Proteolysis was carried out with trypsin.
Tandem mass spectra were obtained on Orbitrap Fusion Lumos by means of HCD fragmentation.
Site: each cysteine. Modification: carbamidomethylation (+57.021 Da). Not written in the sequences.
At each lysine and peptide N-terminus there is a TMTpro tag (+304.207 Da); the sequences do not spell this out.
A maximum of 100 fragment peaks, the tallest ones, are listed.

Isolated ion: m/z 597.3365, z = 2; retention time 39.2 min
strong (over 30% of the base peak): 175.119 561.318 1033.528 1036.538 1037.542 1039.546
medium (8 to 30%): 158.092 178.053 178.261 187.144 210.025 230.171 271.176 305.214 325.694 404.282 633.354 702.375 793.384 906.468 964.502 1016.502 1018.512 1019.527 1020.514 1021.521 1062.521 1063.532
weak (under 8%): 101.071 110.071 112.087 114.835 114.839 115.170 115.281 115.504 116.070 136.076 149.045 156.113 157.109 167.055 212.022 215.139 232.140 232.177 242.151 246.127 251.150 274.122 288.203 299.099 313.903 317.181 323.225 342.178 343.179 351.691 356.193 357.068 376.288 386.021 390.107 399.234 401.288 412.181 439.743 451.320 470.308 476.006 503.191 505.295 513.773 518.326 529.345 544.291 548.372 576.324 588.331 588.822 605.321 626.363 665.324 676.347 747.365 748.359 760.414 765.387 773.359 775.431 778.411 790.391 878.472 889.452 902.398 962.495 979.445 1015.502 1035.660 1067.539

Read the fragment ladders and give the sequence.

Precursor m/z 597.3365, charge 2+, neutral mass 1192.658 Da.

Here is the y series, read from the C-terminus and starting from water plus a proton (19.018):
y1 175.119: +156.101 = R
y2 288.203: +113.084 = L/I
y3 401.288: +113.085 = L/I
y4 561.318: +160.030 = C(+57.02)
y5 676.347: +115.029 = D
y6 790.391: +114.044 = N
Intact peptide (MH+) less the final y ion: 403.27 = V with the terminal +304.21

Stepping through the b ions from the N-terminus, beginning from a proton (1.007):
b1 404.282: +403.275 = V with the terminal +304.21
b2 518.326: +114.044 = N
b3 633.354: +115.028 = D
b4 793.384: +160.030 = C(+57.02)
b5 906.468: +113.084 = L/I
Last b ion to whole peptide (MH+, less water): 269.19 = perhaps L/I + R (order unknown)

The matched peptide is VNDCILR, calculated mass 1192.656 Da. The mass differences alone cannot distinguish L from I.

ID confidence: confident, 99%
Ions assigned:
R-NH3 immonium: 112.087
y1-H2O: 157.109
y1-NH3: 158.092
y1: 175.119
y2-NH3: 271.176
y2: 288.203
cleaved tag: 305.214
a1: 376.288
int. NDC: 390.107
y3: 401.288
b1: 404.282
int. NDCI: 503.191
b2: 518.326
y4-NH3: 544.291
y4: 561.318
p-H2O++: 588.331
p-NH3++: 588.822
b3: 633.354
y5: 676.347
a4: 765.387
y6-NH3: 773.359
y6: 790.391
b4: 793.384
a5: 878.472
b5: 906.468